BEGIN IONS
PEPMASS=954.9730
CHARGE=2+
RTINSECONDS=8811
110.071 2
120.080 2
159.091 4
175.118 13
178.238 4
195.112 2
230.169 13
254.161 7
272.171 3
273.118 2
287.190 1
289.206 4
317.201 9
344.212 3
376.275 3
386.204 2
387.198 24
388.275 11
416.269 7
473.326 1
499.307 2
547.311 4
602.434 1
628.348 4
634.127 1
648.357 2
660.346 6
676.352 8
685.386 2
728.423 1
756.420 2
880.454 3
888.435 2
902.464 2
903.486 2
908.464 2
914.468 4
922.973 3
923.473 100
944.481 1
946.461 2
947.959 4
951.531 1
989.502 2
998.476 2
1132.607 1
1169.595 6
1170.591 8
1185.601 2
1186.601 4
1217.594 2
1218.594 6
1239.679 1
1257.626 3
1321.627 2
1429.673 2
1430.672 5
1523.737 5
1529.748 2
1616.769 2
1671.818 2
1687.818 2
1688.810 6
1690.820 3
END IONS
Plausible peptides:
1. [TMT6plex]-SVMEPM[Oxidation]SLEAWLDR: 0.99
Mods: a TMT 6/10/11-plex tag on the N-terminus and oxidation on M6
Theoretical neutral mass: 1907.9324 Da
Mass error: -0.5 ppm
Intensity explained: 30%
From protein: 3-hydroxyanthranilate 3,4-dioxygenase (HAAO, A0ABI7XLV2)
Measured neutral mass: 1907.931 Da
Annotation: y1 at 175.118 | y5 at 660.346 | y7 at 902.464 | y8 at 989.502 | b1 at 317.201 | b2 at 416.269 | b3 at 547.311 | b4 at 676.352 | y2-NH3 at 273.118 | y3-NH3 at 386.204 | y10-CH4SO at 1169.595 | y12-CH4SO at 1429.673 | b9-CH4SO at 1185.601 | a1 at 289.206 | a2 at 388.275 | a4 at 648.357 | parent-CH4SO++ at 922.973 | parent-NH3++ at 946.461 | imm W at 159.091 | cleaved tag at 230.169

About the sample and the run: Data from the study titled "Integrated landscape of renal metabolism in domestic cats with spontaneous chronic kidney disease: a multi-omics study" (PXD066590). Taxonomy: Felis catus. Tissue bead-beaten in RIPA, spiked with beta-lactoglobulin, reduced, alkylated, acetone precipitated, trypsin/Lys-C digested, TMT 6-plex labelled, pooled, RP and SCX cleaned; nanoLC-MS/MS on Orbitrap Fusion Lumos, three injections per TMT set. Sample details: material: kidney cortex. Digestion was done with trypsin. Run on Orbitrap Fusion Lumos.